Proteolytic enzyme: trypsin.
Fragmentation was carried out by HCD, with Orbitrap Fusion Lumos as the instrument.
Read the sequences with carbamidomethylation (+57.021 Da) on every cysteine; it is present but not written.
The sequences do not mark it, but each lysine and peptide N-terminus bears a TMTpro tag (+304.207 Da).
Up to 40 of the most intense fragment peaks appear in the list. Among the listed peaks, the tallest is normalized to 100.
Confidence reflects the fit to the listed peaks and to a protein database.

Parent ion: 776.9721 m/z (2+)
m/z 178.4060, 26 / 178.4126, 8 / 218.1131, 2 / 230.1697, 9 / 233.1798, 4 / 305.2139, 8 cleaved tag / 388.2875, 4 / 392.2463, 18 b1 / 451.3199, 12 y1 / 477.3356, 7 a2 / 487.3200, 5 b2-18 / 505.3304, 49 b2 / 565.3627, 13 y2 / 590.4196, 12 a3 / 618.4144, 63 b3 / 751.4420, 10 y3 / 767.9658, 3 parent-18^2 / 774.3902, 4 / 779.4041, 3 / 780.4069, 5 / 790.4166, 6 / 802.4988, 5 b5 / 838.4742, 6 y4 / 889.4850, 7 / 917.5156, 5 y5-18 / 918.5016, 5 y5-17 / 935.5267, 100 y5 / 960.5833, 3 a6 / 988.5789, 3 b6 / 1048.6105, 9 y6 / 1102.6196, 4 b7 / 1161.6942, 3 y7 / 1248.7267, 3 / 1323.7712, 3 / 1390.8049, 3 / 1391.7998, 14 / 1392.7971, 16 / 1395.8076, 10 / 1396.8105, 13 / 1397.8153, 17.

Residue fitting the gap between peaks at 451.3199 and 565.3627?
Measured gap 114.0428 versus residue mass 114.0429: a match to asparagine (N).

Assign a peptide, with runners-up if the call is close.
SLIPSWNK (prob. 99%)